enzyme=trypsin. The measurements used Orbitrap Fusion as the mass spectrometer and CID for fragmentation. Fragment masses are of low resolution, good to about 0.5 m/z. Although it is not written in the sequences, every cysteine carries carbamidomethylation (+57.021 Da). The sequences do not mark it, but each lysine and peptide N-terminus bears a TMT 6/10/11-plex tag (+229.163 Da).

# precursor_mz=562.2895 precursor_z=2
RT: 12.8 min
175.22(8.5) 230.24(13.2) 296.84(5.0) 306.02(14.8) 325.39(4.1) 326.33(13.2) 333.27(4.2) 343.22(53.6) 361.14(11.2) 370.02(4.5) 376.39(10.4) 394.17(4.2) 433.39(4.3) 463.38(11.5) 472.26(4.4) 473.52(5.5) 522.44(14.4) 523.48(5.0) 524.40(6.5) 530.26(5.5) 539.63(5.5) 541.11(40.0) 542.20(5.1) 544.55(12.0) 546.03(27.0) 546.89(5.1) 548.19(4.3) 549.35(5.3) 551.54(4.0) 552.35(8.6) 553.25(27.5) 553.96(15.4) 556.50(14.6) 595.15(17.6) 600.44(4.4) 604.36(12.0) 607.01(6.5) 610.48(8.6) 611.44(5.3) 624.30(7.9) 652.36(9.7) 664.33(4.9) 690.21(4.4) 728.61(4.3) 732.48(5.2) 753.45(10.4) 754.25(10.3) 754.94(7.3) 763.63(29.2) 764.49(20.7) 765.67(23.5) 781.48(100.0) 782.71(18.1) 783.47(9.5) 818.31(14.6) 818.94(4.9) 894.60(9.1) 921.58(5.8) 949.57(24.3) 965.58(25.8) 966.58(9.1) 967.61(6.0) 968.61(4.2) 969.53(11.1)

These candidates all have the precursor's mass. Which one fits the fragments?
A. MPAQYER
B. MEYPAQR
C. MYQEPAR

MYQEPAR, listed as C. Compare the matched b and y ions: 6 for A, 4 for B and 10 for C.

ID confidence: 0.95
Labelled peaks:
b(4): 781.48
y(3): 343.22
y(6) or b(4)-H2O: 763.63
precursor-H2O 2+: 553.25
b(6): 949.57
y(3)-NH3: 326.33
b(1): 361.14
b(3): 652.36
y(1): 175.22
a(3): 624.30
b(2): 524.40
a(6): 921.58
y(5): 600.44
y(4): 472.26
a(1): 333.27
y(3)-H2O: 325.39